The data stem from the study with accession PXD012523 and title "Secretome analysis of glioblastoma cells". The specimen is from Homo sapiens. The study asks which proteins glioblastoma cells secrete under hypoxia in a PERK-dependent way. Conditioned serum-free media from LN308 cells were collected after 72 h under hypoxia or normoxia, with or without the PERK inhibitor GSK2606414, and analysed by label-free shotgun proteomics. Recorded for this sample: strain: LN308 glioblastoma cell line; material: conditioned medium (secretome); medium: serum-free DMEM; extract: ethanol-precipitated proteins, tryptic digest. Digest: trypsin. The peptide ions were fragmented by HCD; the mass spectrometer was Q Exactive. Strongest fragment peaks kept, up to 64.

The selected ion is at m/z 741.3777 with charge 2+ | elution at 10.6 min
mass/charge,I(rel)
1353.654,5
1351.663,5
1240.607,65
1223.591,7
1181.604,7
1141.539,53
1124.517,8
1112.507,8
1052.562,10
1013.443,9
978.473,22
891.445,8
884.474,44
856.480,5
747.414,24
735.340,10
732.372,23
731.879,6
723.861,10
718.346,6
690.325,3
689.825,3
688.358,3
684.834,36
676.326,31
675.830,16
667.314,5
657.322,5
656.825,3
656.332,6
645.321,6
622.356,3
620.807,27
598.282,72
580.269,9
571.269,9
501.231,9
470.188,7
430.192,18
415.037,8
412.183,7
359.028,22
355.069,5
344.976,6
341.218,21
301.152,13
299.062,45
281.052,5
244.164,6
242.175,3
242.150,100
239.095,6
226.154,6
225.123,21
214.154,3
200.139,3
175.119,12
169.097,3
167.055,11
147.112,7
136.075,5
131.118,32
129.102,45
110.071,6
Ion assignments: 147.11 = y1 +K, 301.15 = y3 +N(-nh3)G, 430.19 = y4 +E, 501.23 = y5 +A, 598.28 = y6 +P, 735.34 = y7 +H, 891.45 = y8 +R, 978.47 = y9 +S, 1141.54 = y10 +Y, 571.27 = y10(2+), 1240.61 = y11 +V, 620.81 = y11(2+), 684.83 = y12(2+) +Q, 242.15 = b2 +IQ, 341.22 = b3 +V, 747.41 = b6 +YSR, 884.47 = b7 +H, 1052.56 = b9 +PA, 1181.60 = b10 +E, 129.10 = y1-18, 412.18 = y4-18, 580.27 = y6-18, 1124.52 = y10-17, 675.83 = y12-18(2+), 676.33 = y12-17(2+), 225.12 = b2-17, 214.15 = a2, 856.48 = a7, 732.37 = parent-18(2+), 169.10 = PA internal, 110.07 = imm(H), 136.08 = imm(Y)
Best hit: IQVYSRHPAEN(-nh3)GK
ID confidence: 70%
Measured neutral mass: 1480.741 Da